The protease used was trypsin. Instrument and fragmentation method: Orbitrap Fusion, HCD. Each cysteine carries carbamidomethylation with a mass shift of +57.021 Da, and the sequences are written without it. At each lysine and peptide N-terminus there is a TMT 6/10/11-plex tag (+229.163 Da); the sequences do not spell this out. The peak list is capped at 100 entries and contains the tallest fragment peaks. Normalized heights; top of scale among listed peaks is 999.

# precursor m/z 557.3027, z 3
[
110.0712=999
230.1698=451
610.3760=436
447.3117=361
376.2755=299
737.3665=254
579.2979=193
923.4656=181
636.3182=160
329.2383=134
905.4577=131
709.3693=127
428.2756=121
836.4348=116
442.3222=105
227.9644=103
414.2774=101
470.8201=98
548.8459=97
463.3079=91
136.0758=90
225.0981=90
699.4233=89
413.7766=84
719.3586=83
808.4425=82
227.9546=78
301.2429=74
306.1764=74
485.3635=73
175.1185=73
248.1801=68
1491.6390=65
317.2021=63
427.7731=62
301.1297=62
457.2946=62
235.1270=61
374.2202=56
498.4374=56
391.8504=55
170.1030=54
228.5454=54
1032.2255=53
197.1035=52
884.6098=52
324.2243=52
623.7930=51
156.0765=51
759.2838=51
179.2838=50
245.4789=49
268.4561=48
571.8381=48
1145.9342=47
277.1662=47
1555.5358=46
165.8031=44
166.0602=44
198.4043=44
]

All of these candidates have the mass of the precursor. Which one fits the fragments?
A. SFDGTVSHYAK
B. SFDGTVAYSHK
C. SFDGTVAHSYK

Candidate A. Totals of matched b and y ions: 10 for A, 6 for B and 6 for C.

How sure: 0.99
Peak identities:
110.0712  imm. H
230.1698  tag ion
610.3760  y3
447.3117  y2
376.2755  y1
737.3665  b5
579.2979  b3
923.4656  b7
636.3182  b4
905.4577  b7-H2O
709.3693  a5
836.4348  b6
136.0758  imm. Y
225.0981  int SH
719.3586  b5-H2O
808.4425  a6
317.2021  b1
301.1297  int HY
374.2202  y4(2+)
197.1035  int SH-CO